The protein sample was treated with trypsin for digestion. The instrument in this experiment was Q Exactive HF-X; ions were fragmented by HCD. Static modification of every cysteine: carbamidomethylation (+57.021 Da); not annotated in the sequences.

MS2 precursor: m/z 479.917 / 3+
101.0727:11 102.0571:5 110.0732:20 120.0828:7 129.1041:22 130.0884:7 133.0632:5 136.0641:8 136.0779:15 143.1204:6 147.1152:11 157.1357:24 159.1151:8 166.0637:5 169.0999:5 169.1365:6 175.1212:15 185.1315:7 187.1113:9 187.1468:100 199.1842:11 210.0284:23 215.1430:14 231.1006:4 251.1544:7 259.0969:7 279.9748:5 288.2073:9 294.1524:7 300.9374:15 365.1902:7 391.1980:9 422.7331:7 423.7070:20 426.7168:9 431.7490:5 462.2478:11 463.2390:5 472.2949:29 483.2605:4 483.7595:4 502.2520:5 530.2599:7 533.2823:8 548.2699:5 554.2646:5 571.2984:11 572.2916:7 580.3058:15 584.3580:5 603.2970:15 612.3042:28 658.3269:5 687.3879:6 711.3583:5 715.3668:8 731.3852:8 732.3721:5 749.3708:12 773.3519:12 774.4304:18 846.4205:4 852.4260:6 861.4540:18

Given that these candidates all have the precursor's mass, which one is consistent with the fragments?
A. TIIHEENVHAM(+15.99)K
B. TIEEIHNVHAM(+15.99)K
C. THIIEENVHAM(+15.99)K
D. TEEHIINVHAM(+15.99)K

Answer B: TIEEIHNVHAM(+15.99)K.

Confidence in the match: 0.99
What each peak is: 102.0571 (imm(E)); 110.0732 (imm(H)); 129.1041 (y1-H2O+); 130.0884 (y1-NH3+); 147.1152 (y1+); 187.1468 (a2+); 215.1430 (b2+); 294.1524 (y2+); 365.1902 (y3+); 426.7168 (y7++); 483.2605 (y8++); 483.7595 (y8++ 13C); 502.2520 (y4+); 580.3058 (y10-CH4SO++); 603.2970 (y10-H2O++); 612.3042 (y10++); 715.3668 (y6+); 852.4260 (y7+)